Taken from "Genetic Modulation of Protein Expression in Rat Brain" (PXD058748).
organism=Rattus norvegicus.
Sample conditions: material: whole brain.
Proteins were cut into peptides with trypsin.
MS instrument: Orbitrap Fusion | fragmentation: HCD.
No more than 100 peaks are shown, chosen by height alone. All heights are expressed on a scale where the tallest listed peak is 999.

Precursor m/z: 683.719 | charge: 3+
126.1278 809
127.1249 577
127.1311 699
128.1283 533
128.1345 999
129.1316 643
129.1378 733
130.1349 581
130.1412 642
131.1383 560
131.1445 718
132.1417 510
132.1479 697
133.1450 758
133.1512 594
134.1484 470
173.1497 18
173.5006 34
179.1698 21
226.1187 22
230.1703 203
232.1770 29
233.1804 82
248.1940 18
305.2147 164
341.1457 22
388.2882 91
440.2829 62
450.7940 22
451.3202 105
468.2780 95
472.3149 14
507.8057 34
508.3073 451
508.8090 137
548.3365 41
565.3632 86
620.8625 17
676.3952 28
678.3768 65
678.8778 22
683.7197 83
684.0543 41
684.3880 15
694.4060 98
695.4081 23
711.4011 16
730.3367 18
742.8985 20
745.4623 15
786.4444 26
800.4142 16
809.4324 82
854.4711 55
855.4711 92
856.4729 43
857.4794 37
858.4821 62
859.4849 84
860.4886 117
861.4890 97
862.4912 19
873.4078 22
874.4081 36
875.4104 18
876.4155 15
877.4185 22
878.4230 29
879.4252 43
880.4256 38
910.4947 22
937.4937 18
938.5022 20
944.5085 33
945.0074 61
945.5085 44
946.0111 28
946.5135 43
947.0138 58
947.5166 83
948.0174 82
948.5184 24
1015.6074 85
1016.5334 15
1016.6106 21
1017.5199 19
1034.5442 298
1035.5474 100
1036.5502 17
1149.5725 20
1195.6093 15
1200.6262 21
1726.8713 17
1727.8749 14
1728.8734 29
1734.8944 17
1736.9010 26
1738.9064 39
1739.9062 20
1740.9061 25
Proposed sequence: [+304.2071]-YK[+304.2071]DPQDENK[+304.2071]
Match probability: 0.99
Calculated monoisotopic mass: 2048.1360 Da; Intensity explained: 86%; Bond coverage: 8 of 8
Peak assignments:
126.1278,reporter
127.1249,reporter
127.1311,reporter
128.1283,reporter
128.1345,reporter
129.1316,reporter
129.1378,reporter
130.1349,reporter
130.1412,reporter
131.1383,reporter
131.1445,reporter
132.1417,reporter
132.1479,reporter
133.1450,reporter
133.1512,reporter
134.1484,reporter
226.1187,internal PQ
305.2147,cleaved tag
341.1457,internal DPQ
440.2829,a1
450.7940,b2++
451.3202,y1
468.2780,b1
508.3073,b3++
508.8090,b3++ M+1
548.3365,y2-NH3
565.3632,y2
620.8625,b5++
676.3952,y3-H2O
678.3768,b6++
678.8778,b6++ M+1
683.7197,parent+++
684.0543,parent+++ M+1
684.3880,parent+++ M+2
694.4060,y3
695.4081,y3 M+1
742.8985,b7++
809.4324,y4
937.4937,y5
938.5022,y5 M+1
1015.6074,b3
1016.5334,y6-H2O
1016.6106,b3 M+1
1017.5199,y6-NH3
1034.5442,y6
1035.5474,y6 M+1
1036.5502,y6 M+2
1149.5725,y7